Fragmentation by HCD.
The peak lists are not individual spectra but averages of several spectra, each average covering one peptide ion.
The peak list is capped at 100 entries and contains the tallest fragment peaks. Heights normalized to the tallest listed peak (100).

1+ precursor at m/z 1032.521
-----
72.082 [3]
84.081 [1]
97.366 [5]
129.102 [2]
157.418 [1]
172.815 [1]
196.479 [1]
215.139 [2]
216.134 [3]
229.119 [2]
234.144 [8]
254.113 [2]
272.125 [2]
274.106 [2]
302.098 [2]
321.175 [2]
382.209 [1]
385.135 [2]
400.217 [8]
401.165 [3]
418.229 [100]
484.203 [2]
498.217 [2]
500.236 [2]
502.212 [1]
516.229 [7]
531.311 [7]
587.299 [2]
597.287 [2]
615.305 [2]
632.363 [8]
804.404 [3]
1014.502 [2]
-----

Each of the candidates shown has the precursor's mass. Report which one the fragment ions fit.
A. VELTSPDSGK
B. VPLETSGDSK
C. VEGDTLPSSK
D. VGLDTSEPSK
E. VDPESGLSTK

Choice C, VEGDTLPSSK. Tally of matched b and y ions: 2 for A, 1 for B, 10 for C, 1 for D and 0 for E.

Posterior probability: 99%
Fragment ions:
| m/z | ion |
|---|---|
| 234.144 | y(2) |
| 321.175 | y(3) |
| 418.229 | y(4) |
| 531.311 | y(5) |
| 632.363 | y(6) |
| 804.404 | y(8) |
| 229.119 | b(2) |
| 401.165 | b(4) |
| 502.212 | b(5) |
| 615.305 | b(6) |
| 129.102 | y(1)-18 |
| 216.134 | y(2)-18 |
| 400.217 | y(4)-18 |
| 484.203 | b(5)-18 |
| 597.287 | b(6)-18 |
| 587.299 | a(6) |
| 1014.502 | parent-18 |
| 215.139 | int. TL |
| 254.113 | int. PSS-18 |
| 272.125 | int. PSS |
| 274.106 | int. GDT |
| 302.098 | int. EGD |
| 72.082 | V immonium |
| 84.081 | K-17 immonium |